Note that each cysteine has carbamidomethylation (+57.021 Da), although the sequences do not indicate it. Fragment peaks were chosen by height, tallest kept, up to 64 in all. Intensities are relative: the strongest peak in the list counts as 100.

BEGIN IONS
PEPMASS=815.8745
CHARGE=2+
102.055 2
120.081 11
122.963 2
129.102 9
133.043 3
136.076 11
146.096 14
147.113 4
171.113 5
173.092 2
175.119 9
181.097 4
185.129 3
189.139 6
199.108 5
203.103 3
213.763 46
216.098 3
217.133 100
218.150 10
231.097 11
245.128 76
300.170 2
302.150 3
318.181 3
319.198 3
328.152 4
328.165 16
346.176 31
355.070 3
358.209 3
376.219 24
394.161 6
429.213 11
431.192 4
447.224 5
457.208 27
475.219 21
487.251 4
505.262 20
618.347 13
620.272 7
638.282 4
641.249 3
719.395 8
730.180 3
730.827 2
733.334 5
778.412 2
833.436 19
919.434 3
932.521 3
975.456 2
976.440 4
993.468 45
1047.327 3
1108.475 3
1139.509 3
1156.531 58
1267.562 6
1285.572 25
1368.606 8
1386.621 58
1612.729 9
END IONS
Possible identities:
1) (+26)-FATEYCNTIEGTAK: 70%
2) other: 30%
Neutral mass: 1629.734 Da
Peak annotations: 102.055 = immonium E, 120.081 = immonium F, 129.102 = y(1)-H2O, 133.043 = immonium C(cam), 136.076 = immonium Y, 146.096 = a(1), 147.113 = y(1), 173.092 = AT internal, 203.103 = TE-CO internal, 216.098 = NT internal, 217.133 = a(2), 218.150 = y(2), 231.097 = TE internal, 245.128 = b(2), 318.181 = a(3), 319.198 = y(3), 328.165 = b(3)-H2O, 346.176 = b(3), 358.209 = y(4)-H2O, 376.219 = y(4), 394.161 = TEY internal, 447.224 = a(4), 457.208 = b(4)-H2O, 475.219 = b(4), 487.251 = y(5)-H2O, 505.262 = y(5), 618.347 = y(6), 620.272 = b(5)-H2O, 638.282 = b(5), 719.395 = y(7), 833.436 = y(8), 975.456 = y(9)-H2O, 976.440 = y(9)-NH3, 993.468 = y(9), 1108.475 = b(9)-H2O, 1139.509 = y(10)-NH3, 1156.531 = y(10), 1267.562 = y(11)-H2O, 1285.572 = y(11), 1368.606 = y(12)-H2O, 1386.621 = y(12)

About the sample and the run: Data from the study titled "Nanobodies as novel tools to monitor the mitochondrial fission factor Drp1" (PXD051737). The sample originates from Homo sapiens. Recorded for this sample: strain: HEK293; material: cell lysate pull-down (bound fraction); extract: nanotrap immunoprecipitation. Enzyme used for proteolysis: trypsin. Mass spectrometer: Q Exactive HF. These are deconvoluted peaks, so an ion of higher charge, the precursor included, can appear at its 1+ m/z.